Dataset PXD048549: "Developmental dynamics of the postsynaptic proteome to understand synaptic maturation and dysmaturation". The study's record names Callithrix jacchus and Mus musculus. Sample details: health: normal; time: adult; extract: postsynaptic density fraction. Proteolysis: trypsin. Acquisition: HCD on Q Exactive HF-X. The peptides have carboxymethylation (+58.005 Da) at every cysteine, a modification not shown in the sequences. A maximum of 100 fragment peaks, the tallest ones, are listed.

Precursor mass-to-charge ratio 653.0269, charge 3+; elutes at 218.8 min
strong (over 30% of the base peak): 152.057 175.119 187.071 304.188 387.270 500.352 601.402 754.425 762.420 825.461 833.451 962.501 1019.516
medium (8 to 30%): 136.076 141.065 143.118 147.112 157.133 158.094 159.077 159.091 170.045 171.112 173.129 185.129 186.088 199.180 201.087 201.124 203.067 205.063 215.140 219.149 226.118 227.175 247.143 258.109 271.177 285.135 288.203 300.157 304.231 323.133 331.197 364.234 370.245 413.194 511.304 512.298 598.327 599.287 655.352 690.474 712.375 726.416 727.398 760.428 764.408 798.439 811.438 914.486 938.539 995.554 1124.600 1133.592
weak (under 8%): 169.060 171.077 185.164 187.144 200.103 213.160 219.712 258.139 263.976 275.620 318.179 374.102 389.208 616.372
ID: LIHFSGVALGEACTIVLR (secure, 99%)
Modified residues: only the fixed ones
Error: +4.4 ppm
Backbone bonds with an ion: 16 of 17
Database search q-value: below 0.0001
Precursor neutral mass: 1956.059 Da
Residues the ladder does not order: none
Annotated peaks: y1 = 175.119 | y2 = 288.203 | y3 = 387.270 | y4 = 500.352 | y5 = 601.402 | y6 = 762.420 | y7 = 833.451 | y8 = 962.501 | y9 = 1019.516 | b2 = 227.175 | b3 = 364.234 | b4 = 511.304 | b5 = 598.327 | b6 = 655.352 | b7 = 754.425 | b8 = 825.461 | b9 = 938.539 | b10 = 995.554 | b11 = 1124.600 | y1-NH3 = 158.094 | y2-NH3 = 271.177 | y3-NH3 = 370.245 | a2 = 199.180 | int. VA-CO = 143.118 | int. AL-CO = 157.133 | int. GE-CO = 159.077 | int. GE-H2O = 169.060 | int. VA = 171.112 | int. AL = 185.129 | int. IV-CO = 185.164 | int. GE = 187.071 | int. TI-CO = 187.144 | int. EA = 201.087 | int. IV = 213.160 | int. TI = 215.140 | int. GEA = 258.109 | int. HF = 285.135 | int. LGE = 300.157